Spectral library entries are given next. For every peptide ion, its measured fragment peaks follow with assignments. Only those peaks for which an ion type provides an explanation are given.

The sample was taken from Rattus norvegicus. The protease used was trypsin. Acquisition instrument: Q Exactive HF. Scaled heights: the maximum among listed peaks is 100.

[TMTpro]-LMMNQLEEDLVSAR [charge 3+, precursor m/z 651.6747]
158.092 3 y1-17
175.119 13 y1
215.139 3 internal-LE-28
229.118 2 internal-DL
229.130 2 y2-17
241.082 3 internal-EE-18
243.109 7 internal-NQ
243.134 3 internal-LE
245.077 2 internal-ED
246.091 10 internal-MN
246.156 4 y2
259.093 2 internal-EE
305.214 5 intact tag
316.162 5 y3-17
333.188 18 y3
374.119 4 internal-EED
377.131 2 internal-MMN
390.303 6 a1
418.298 44 b1
432.256 17 y4
487.203 4 internal-LEED
521.345 4 a2
545.340 31 y5
549.339 100 b2
660.367 27 y6
680.379 58 b3
766.427 4 a4
771.399 7 y7-18
789.410 43 y7
794.422 40 b4
894.485 6 a5
900.441 17 y8-18
905.452 10 b5-17
918.452 77 y8
922.480 44 b5
1013.523 2 y9-18
1018.538 4 b6-17
1031.536 33 y9
1035.565 6 b6
1141.580 3 y10-18
1142.569 5 y10-17
1159.596 3 y10
Estimated probability: 99%

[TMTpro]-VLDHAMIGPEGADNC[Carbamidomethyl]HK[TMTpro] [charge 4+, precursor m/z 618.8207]
110.071 100 imm H
227.102 3 internal-PE
284.124 4 internal-GPE
305.214 6 intact tag
404.282 7 b1
451.320 21 y1
517.366 5 b2
588.379 19 y2
632.393 72 b3
741.457 17 a4
748.409 9 y3
751.442 7 b4-18
769.452 90 b4
812.494 8 a5
822.479 3 b5-18
840.489 69 b5
862.451 13 y4
971.529 17 b6
977.478 9 y5
1048.516 4 y6
1056.616 3 a7
1084.614 6 b7
1105.537 17 y7
1141.635 6 b8
1216.568 3 y8-18
1331.632 19 y9
1371.630 8 y10-17
1388.653 38 y10
1501.739 10 y11
1632.776 5 y12
Estimated probability: 99%

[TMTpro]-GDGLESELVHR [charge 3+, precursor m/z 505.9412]
110.071 66 imm H
158.092 3 y1-17
175.119 31 y1
189.087 5 internal-ES-28
199.071 5 internal-ES-18
217.082 7 internal-ES
295.151 10 y2-17
305.214 7 intact tag
312.178 20 y2
362.236 5 b1
394.220 3 y3-17
411.246 27 y3
477.262 21 b2
524.330 37 y4
534.284 100 b3
619.373 27 a4
635.358 4 y5-18
647.368 58 b4
653.373 22 y5
722.394 4 y6-18
723.377 4 y6-17
740.405 62 y6
776.413 21 b5
845.431 6 b6-18
851.435 16 y7-18
863.443 5 b6
869.447 29 y7
992.485 8 b7
Estimated probability: 99%

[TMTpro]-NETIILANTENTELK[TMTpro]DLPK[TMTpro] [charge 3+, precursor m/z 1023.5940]
305.214 16 intact tag
419.258 11 b1
451.320 17 y1
548.301 17 b2
548.373 100 y2
649.348 32 b3
661.459 44 y3
734.437 11 a4
744.420 10 b4-18
762.432 68 b4
875.516 82 b5
988.600 56 b6
1059.637 35 b7
1173.679 12 b8
1208.786 25 y5
1274.730 6 b9
1321.870 10 y6
1403.776 7 b10
1450.913 13 y7
1517.817 5 b11
1551.960 41 y8
1618.867 7 b12
1666.004 17 y9
1747.906 6 b13
1795.047 8 y10
1860.994 5 b14
2081.173 18 y13
2390.297 11 b16-18
2503.389 7 b17-18
Estimated probability: 99%

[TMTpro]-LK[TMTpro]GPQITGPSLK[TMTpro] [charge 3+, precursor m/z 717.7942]
305.214 33 intact tag
418.298 23 b1
451.320 70 y1
564.404 21 y2
748.489 54 y4
805.510 69 y5
850.601 22 b2
906.557 59 y6
907.622 22 b3
1019.642 14 y7
1104.737 27 a5
1132.733 100 b5
1217.823 32 a6
1245.818 49 b6
1301.776 13 y10
1346.865 40 b7
1403.887 35 b8
1734.075 17 y11
Estimated probability: 99%